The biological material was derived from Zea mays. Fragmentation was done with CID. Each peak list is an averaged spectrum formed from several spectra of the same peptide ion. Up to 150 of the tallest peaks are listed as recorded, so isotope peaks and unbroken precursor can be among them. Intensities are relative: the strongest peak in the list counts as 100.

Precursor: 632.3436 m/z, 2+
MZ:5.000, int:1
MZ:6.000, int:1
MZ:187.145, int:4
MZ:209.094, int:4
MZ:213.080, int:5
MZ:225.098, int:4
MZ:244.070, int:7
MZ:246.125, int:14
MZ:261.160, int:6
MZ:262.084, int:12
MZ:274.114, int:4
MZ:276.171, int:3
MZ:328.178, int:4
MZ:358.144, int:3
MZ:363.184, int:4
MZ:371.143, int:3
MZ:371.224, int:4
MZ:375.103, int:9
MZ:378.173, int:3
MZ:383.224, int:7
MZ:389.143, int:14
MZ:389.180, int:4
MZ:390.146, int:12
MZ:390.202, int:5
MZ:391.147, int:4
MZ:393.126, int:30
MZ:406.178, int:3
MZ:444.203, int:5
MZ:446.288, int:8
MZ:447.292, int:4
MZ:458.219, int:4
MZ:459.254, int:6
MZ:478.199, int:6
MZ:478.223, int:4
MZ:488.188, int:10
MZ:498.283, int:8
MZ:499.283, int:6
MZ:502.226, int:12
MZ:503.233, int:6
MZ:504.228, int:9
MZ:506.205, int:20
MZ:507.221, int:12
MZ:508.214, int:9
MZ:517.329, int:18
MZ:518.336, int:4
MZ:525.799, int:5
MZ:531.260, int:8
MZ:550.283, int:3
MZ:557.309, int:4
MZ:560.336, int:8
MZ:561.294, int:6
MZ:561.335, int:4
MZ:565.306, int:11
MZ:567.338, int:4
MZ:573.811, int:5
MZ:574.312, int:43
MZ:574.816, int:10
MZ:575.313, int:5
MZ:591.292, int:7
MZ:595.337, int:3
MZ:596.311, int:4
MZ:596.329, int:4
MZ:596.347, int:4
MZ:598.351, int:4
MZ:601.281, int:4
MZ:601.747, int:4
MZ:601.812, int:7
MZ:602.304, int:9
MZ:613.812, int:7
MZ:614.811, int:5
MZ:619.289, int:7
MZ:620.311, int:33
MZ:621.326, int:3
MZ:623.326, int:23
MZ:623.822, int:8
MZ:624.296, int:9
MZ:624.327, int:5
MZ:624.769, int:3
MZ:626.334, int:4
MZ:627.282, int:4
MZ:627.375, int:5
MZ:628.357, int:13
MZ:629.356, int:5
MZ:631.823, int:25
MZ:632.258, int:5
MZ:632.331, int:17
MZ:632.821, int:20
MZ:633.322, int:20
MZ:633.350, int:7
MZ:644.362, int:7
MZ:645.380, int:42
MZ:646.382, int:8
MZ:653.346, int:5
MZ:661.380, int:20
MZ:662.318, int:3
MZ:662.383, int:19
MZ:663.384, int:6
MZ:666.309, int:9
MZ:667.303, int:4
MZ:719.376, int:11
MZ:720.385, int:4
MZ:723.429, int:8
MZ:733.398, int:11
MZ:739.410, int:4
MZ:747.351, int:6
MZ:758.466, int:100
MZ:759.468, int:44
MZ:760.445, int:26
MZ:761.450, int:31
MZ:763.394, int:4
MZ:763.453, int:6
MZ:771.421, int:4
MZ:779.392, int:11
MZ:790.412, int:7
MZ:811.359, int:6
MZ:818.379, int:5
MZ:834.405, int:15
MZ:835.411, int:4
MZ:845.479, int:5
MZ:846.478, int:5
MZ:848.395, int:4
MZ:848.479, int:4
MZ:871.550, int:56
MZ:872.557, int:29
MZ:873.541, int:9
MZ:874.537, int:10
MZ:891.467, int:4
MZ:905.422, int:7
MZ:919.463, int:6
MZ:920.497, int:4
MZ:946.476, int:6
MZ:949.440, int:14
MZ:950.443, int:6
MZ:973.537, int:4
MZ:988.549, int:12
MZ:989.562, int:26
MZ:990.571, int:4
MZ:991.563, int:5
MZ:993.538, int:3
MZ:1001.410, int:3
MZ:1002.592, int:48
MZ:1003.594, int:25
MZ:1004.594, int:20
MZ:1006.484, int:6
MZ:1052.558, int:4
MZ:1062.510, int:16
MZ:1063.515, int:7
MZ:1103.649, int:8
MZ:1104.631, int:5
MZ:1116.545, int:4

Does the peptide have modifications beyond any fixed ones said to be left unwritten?
Yes, the peptide bears carbamidomethylation on C1.

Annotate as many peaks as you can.
244.07 = b2-H2O; 262.08 = b2; 371.22 = y7-NH3++; 375.10 = b3-H2O; 393.13 = b3; 446.29 = y4; 447.29 = y4 isotope; 459.25 = TMIL internal; 488.19 = b4-H2O; 506.21 = b4; 517.33 = y5; 518.34 = y5 isotope; 591.29 = a5; 601.28 = b5-H2O; 619.29 = b5; 623.33 = prec-H2O++; 623.82 = prec-H2O++ isotope; 624.33 = prec-H2O++ 2nd isotope; 627.38 = y6-H2O; 628.36 = y6-NH3; 629.36 = y6-NH3 isotope; 632.33 = prec++; 645.38 = y6; 646.38 = y6 isotope; 747.35 = b6; 758.47 = y7; 759.47 = y7 isotope; 818.38 = b7; 871.55 = y8; 872.56 = y8 isotope; 905.42 = b8; 1002.59 = y9; 1003.59 = y9 isotope; 1004.59 = y9 2nd isotope; 1103.65 = y10

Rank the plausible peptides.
{"C(cam)TMILQASLVK": "very strong, 99%"}

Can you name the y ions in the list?
y4, y5, y6, y7, y8, y9 and y10.